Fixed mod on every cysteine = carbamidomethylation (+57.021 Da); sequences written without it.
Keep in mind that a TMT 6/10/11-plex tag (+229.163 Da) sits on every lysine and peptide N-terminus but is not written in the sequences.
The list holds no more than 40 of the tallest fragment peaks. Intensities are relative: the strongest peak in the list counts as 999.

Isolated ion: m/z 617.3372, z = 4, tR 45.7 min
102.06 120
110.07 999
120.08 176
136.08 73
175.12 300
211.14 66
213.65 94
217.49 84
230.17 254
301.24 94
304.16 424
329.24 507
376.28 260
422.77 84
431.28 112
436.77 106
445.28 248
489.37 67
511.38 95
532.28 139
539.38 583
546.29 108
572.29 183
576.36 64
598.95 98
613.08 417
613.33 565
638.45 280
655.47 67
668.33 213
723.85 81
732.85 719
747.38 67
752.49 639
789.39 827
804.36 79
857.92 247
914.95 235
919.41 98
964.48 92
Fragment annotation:
y1 +R: 175.12
y2 +E: 304.16
y4 +LE: 546.29
y7 +DEE: 919.41
y10^2 +FLR: 668.33
y11^2 +E: 732.85
y12^2 +L: 789.39
y13^2 +H: 857.92
y13^3: 572.29
y14^2 +N: 914.95
y15^2 +V: 964.48
b1 +V: 329.24
b3 +PI: 539.38
b4 +V: 638.45
b5 +N: 752.49
b6^2 +H: 445.28
y11-H2O^2: 723.85
b6-NH3^2: 436.77
a1: 301.24
a3: 511.38
parent-NH3^4: 613.08
int(PI): 211.14
imm E: 102.06
imm H: 110.07
imm F: 120.08
cleaved tag: 230.17
parent-NH3^4 M+1: 613.33
Candidate sequences:
#1 VPIVNHLEFLRDEELEER (0.99)
Chemical formula: C107[13C]4H177N28[15N]O34
Theoretical neutral mass: 2465.3117 Da
Precursor error: +3.2 ppm
Share of listed intensity explained: 87%
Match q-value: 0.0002
Measured neutral mass: 2465.320 Da

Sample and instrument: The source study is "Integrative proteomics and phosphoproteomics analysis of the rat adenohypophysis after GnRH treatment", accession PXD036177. The sample is from Rattus norvegicus. Conditions of this sample: material: adenohypophysis; multiplexed conditions: negative control and GnRH (gonadorelin) treated. The proteins underwent trypsin digestion. The spectra come from Q Exactive HF, and fragmentation was by HCD.